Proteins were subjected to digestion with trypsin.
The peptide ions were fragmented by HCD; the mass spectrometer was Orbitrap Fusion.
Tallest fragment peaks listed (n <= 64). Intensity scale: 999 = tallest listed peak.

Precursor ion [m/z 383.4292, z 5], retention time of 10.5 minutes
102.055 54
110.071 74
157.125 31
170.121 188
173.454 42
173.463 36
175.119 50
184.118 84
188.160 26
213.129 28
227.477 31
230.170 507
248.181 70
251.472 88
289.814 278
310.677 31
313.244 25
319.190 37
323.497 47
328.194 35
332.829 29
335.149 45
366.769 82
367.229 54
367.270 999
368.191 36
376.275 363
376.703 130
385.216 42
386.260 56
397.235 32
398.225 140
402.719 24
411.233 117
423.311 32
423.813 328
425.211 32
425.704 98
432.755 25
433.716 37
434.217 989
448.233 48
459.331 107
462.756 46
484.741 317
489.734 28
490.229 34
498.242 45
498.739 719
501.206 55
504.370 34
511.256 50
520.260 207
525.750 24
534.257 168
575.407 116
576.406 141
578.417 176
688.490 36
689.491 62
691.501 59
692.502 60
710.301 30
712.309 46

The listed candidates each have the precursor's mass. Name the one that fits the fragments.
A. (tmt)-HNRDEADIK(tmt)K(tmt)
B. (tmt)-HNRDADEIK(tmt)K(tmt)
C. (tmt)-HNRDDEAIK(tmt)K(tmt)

C

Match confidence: near certain
Explained peaks: {"imm. E": 102.055, "imm. H": 110.071, "b1^2": 184.118, "b3^3": 213.129, "whole tag": 230.170, "b4^3": 251.472, "b5^3": 289.814, "b3-NH3^2": 310.677, "b3^2": 319.190, "b6^3": 332.829, "b1": 367.229, "y2^2": 367.270, "b4-NH3^2": 368.191, "y1": 376.275, "b4^2": 376.703, "y3^2": 423.813, "b5-H2O^2": 425.211, "b5-NH3^2": 425.704, "b5^2": 434.217, "y4^2": 459.331, "b6-H2O^2": 489.734, "b6-NH3^2": 490.229, "b6^2": 498.739, "internal-NRDD": 501.206, "b7^2": 534.257}